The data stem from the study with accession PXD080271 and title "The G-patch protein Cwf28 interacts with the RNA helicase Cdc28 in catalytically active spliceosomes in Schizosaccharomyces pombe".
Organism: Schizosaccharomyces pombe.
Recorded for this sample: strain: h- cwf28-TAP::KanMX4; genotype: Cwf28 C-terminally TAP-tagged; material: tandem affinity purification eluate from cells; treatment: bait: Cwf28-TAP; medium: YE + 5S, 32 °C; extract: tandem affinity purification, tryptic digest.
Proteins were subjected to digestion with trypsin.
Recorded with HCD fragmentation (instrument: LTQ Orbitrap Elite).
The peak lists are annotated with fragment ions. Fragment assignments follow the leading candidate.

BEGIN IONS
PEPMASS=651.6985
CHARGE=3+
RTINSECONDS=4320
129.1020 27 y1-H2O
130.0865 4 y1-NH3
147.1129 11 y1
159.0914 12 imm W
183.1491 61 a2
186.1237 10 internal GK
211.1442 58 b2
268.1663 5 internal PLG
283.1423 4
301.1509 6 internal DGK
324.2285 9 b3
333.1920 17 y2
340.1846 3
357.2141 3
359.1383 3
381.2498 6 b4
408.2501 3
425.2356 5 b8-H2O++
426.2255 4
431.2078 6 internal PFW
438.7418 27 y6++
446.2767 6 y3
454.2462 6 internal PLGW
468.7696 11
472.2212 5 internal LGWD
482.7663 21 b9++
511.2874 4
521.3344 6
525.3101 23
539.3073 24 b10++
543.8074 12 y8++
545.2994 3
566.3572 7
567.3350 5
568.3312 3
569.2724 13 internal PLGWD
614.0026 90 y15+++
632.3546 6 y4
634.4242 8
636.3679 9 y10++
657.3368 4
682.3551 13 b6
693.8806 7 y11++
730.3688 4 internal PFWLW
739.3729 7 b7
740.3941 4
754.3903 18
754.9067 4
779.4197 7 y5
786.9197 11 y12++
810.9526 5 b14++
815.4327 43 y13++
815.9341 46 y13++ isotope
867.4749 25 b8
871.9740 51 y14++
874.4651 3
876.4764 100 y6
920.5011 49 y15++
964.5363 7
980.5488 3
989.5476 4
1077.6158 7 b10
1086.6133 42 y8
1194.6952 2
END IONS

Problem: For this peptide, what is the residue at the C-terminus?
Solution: Lysine (K)

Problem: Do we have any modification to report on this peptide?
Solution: No modifications to list.

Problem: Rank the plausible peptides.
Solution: LPLGWDGKPIPFWLWK - 0.99